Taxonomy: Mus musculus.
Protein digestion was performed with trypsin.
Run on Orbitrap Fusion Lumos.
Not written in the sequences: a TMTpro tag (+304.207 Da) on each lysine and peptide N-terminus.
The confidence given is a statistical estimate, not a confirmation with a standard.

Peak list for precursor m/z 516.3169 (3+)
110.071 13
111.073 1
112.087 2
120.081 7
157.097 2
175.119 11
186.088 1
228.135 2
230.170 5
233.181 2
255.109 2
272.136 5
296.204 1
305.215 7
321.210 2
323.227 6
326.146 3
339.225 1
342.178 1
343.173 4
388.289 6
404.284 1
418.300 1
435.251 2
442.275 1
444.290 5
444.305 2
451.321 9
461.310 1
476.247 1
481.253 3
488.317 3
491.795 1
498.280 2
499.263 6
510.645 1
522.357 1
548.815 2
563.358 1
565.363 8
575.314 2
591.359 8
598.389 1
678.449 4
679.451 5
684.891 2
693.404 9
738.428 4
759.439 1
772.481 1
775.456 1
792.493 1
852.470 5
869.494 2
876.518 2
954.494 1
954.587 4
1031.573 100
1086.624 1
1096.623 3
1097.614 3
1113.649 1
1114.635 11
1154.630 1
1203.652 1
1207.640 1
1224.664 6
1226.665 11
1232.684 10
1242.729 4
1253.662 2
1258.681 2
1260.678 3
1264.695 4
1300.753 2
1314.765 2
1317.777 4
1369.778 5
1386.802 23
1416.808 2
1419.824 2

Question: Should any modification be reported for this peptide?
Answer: No, none to report.

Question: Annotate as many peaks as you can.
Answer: y1 +K = 451.321, y2 +N = 565.363, y3 +L = 678.449, y4 +N = 792.493, y6 +FF = 1086.624, b1 +R = 461.310, b4 +FFN = 869.494, b4(2+) = 435.251, b5(2+) +L = 491.795, b6 +N = 1096.623, b6(2+) = 548.815, y4-NH3 = 775.456, b2-NH3 = 591.359, b3-NH3 = 738.428, b4-NH3 = 852.470, precursor-NH3(3+) = 510.645, imm(R-NH3) = 112.087, imm(F) = 120.081, cleaved tag = 305.215

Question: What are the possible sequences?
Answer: RFFNLNK (confidence 99%)